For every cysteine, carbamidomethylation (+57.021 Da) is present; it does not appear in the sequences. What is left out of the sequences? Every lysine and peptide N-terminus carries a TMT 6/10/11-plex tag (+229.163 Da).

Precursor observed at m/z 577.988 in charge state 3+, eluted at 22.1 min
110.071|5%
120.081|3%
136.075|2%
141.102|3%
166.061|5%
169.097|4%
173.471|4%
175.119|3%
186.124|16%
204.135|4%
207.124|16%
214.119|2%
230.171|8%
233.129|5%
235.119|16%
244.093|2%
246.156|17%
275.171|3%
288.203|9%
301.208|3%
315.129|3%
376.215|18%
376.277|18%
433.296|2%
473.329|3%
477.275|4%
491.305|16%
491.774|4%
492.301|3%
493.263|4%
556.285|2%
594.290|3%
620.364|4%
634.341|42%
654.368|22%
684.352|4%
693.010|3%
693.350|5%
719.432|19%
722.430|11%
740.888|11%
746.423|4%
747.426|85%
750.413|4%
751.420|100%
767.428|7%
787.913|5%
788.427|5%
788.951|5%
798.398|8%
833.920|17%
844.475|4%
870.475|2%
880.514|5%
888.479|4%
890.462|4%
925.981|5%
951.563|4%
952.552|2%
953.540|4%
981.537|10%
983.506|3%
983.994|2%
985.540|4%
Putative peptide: AFEGIPHPYDK
Reliability: very high, 99%
Molecular formula: C76[13C]8H124N16[15N]2O21
Monoisotopic mass: 1730.9398 Da
Intensity explained: 67%
Bond coverage: 8 of 10
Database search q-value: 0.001
Peak identities: 110.071 is immonium H; 120.081 is immonium F; 136.075 is immonium Y; 207.124 is int(PH-CO); 230.171 is intact tag; 235.119 is int(PH); 246.156 is y2^2; 301.208 is b1; 376.215 is y4^2; 376.277 is y1; 491.305 is y2; 634.341 is b4; 654.368 is y3; 719.432 is a5; 747.426 is b5; 751.420 is y4; 844.475 is b6; 870.475 is y5-H2O; 888.479 is y5; 953.540 is a7; 981.537 is b7; 985.540 is y6

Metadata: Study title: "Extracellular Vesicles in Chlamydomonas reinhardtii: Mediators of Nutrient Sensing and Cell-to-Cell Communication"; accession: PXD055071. Species: Chlamydomonas reinhardtii. Sample conditions: material: extracellular vesicles from culture medium. Protease used: trypsin. Acquired on Orbitrap Fusion with HCD.